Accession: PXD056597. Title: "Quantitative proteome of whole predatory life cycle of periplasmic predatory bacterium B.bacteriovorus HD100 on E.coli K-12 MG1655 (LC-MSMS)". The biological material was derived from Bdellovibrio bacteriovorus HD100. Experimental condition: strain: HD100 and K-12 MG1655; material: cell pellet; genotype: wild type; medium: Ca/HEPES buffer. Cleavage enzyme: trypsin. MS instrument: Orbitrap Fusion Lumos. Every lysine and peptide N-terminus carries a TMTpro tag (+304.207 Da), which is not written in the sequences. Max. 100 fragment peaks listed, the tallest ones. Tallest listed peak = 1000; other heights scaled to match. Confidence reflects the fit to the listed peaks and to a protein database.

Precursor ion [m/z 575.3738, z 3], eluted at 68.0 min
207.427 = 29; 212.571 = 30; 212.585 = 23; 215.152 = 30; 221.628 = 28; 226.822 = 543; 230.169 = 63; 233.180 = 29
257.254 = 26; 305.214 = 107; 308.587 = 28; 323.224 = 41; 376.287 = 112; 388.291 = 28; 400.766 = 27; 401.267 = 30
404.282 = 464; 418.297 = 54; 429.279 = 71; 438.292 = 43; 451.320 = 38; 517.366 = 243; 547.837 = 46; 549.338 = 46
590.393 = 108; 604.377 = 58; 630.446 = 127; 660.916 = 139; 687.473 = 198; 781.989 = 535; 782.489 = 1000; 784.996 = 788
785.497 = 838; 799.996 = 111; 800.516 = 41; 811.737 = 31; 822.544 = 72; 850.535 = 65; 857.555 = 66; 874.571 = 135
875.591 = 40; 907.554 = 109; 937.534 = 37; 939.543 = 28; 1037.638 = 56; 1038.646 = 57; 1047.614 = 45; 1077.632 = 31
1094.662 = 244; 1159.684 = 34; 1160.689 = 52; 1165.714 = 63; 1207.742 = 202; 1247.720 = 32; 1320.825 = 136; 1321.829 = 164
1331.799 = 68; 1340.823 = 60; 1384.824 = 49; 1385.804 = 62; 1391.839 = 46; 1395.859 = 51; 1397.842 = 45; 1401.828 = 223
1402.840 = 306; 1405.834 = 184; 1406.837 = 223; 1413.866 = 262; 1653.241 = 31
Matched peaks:
  305.214 intact tag
  376.287 a1
  400.766 y4-NH3 2+
  404.282 b1
  429.279 y5-NH3 2+
  517.366 b2
  547.837 y7 2+
  590.393 y2-NH3
  604.377 y8 2+
  630.446 b3
  660.916 y9 2+
  687.473 b4
  822.544 a5
  850.535 b5
  857.555 y5-NH3
  874.571 y5
  907.554 b6
  1037.638 y6
  1038.646 y6 isotope
  1077.632 y7-NH3
  1094.662 y7
  1207.742 y8
  1320.825 y9
  1321.829 y9 isotope
Rank 1: VILGYGPIKR
P(correct): 0.99
Other possibilities: none
Calculated monoisotopic mass: 1723.1006 Da
Error: -0.6 ppm
From protein: Uncharacterized protein (Bd2726, Q6MJP4)
Protein positions: 302-311
Organism: Bdellovibrio bacteriovorus
Observed mass: 1723.100 Da